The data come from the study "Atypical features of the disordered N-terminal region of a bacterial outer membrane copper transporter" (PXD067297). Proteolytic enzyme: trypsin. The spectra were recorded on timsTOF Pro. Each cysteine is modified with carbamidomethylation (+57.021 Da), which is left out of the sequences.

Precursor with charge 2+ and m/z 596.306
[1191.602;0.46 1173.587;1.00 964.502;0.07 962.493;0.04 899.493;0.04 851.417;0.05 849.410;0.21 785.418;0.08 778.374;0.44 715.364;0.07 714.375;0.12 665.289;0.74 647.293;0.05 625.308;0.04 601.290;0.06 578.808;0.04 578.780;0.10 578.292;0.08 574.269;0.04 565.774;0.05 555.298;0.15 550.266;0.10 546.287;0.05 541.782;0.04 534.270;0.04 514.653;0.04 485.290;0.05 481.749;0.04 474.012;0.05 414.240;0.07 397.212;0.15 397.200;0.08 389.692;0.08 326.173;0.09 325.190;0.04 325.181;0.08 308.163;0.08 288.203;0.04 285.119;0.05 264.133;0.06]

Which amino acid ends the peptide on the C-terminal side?
It is arginine (R).

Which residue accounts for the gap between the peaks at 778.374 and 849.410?
The spacing comes out at 71.036. That corresponds to alanine (A), residue mass 71.037.

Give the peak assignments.
y2 +LR	288.203
y4 +DM[Oxidation]	550.266
y5 +D	665.289
y6 +L	778.374
y6^2	389.692
y7 +A	849.410
y8 +L	962.493
y8^2	481.749
y5-CH4SO	601.290
y6-CH4SO	714.375
b3-H2O	325.190
b3-NH3	326.173
b4-NH3	397.212
p	1191.602

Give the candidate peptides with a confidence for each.
QTLALDDM[Oxidation]LR
Match probability: 99%
Next best: none

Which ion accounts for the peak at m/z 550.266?
Ion y4 is the peak at m/z 550.266: the last 4 residues (DMLR), charge 1+.

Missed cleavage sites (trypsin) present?
It has none.

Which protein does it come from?
TonB dependent receptor (CCNA_03615, A0A0H3CDK2), residues 78 to 87.

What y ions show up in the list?
y2, y4, y5, y6, y7 and y8.